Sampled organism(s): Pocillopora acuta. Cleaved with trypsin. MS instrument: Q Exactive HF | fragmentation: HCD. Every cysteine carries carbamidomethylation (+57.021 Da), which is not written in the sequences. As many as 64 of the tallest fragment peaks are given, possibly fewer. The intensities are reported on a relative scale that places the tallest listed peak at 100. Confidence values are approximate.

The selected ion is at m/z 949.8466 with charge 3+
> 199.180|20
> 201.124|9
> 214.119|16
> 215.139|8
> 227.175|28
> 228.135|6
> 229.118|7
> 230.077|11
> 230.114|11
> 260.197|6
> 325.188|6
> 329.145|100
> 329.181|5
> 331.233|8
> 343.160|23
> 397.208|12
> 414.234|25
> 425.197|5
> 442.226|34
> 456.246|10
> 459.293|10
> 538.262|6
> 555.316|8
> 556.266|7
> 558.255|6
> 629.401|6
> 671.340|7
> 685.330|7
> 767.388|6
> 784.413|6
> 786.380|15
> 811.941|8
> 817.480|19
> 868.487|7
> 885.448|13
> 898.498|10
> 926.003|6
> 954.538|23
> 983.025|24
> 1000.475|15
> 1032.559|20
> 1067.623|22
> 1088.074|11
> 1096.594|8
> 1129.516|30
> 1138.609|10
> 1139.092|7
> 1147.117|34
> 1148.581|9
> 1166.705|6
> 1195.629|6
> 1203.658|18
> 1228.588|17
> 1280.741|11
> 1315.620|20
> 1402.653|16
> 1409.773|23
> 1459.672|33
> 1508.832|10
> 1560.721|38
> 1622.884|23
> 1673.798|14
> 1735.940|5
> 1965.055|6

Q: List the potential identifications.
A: VNDIITQVNDINVENVLHSTAVQALK
Confidence in the match: 99%

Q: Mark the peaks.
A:
199.180: internal II-CO
201.124: internal DI-CO
214.119: b2
215.139: internal IT
227.175: internal II
228.135: internal QV
229.118: internal DI
230.077: internal ND
230.114: internal TQ
260.197: y2
329.145: b3
329.181: internal TQV
331.233: y3
343.160: internal NDI
414.234: a4
425.197: b4-NH3
442.226: b4
456.246: internal NDII
459.293: y4
555.316: b5
629.401: y6
767.388: b7-NH3
784.413: b7
811.941: y15^2+
817.480: y8
868.487: y16^2+
926.003: y17^2+
954.538: y9
983.025: y18^2+
1032.559: y19^2+
1067.623: y10
1088.074: y20-NH3^2+
1096.594: y20^2+
1138.609: y21-NH3^2+
1147.117: y21^2+
1166.705: y11
1203.658: y22^2+
1280.741: y12
1409.773: y13
1508.832: y14
1622.884: y15
1965.055: y18

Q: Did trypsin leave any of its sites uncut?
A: The peptide contains none.

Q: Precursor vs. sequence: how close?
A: By calculation the m/z is 949.8452, which means an error of +1.5 ppm.